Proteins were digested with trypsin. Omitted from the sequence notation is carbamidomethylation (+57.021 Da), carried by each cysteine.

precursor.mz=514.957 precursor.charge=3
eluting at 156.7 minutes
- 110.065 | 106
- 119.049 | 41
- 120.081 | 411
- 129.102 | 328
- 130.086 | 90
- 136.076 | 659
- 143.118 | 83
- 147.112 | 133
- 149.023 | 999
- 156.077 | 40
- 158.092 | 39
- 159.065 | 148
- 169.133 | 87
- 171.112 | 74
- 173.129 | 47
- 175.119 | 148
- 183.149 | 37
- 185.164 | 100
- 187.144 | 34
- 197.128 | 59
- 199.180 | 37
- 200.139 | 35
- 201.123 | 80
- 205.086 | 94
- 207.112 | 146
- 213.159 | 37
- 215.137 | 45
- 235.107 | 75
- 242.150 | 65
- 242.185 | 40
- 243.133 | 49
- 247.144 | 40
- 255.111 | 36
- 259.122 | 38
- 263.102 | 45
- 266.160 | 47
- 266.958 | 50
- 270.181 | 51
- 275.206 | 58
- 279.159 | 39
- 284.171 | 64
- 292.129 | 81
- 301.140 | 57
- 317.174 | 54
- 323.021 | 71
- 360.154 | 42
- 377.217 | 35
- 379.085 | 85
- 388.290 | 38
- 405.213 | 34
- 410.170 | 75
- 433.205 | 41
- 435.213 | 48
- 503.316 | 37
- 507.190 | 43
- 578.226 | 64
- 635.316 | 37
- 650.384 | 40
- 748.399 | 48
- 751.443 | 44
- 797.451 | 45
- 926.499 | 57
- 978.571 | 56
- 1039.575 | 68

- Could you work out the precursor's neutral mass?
  Taking the proton mass 1.00728 off the m/z and then multiplying by 3 gives 1541.849 Da.

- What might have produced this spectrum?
  YAGLVIEFFDLKK
Chance of being right: 0.99
Competing matches: none close

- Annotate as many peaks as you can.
  120.08 [imm(F)]; 129.10 [y(1)-H2O]; 130.09 [y(1)-NH3]; 136.08 [imm(Y)]; 147.11 [y(1)]; 207.11 [a(2)]; 235.11 [b(2)]; 242.15 [int(AGL)]; 270.18 [int(GLV)]; 275.21 [y(2)]; 292.13 [b(3)]; 377.22 [a(4)]; 388.29 [y(3)]; 405.21 [b(4)]; 410.17 [int(FFD)]; 503.32 [y(4)]; 650.38 [y(5)]; 797.45 [y(6)]; 926.50 [y(7)]; 1039.58 [y(8)]